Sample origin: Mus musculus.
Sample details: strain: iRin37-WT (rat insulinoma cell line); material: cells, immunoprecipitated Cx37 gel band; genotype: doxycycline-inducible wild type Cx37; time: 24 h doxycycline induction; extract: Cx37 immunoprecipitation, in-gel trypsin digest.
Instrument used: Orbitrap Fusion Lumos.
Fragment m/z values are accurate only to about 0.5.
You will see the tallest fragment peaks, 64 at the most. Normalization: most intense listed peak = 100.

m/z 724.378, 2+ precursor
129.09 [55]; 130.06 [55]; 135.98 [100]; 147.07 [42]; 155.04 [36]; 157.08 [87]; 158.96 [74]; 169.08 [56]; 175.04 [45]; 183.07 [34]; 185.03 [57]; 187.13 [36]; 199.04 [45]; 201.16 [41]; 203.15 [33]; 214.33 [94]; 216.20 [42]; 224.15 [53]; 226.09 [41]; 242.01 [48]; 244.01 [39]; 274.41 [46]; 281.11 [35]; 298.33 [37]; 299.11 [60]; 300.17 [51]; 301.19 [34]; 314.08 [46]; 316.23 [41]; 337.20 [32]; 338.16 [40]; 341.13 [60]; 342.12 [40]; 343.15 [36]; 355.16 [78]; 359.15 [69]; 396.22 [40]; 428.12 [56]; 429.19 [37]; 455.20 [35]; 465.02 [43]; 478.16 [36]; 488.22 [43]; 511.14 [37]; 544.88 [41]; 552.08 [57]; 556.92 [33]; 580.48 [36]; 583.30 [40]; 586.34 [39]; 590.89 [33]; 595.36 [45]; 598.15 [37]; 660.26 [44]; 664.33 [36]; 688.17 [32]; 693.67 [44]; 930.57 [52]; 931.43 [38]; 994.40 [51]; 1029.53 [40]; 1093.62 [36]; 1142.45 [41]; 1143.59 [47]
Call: QLLVSGWWGM(ox)VR
P(correct): 0.99
Mods: oxidation on M10
Molecular formula: C67H102N18O16S
Share of listed intensity explained: 19%
Backbone bonds with an ion: 7 of 11
Protein: Delta(14)-sterol reductase TM7SF2 (Tm7sf2, Q71KT5)
Protein's organism: Mus musculus
Precursor neutral mass: 1446.741 Da
Residues whose order the peaks leave open: S5-W7, G9-V11
Peak assignments: 157.08: y1-H2O, 355.16: b3, 158.96: W immonium, 994.40: y8, 242.01: b2, 175.04: y1, 660.26: y11^2, 338.16: b3-NH3, 478.16: y4, 664.33: y5, 337.20: b3-H2O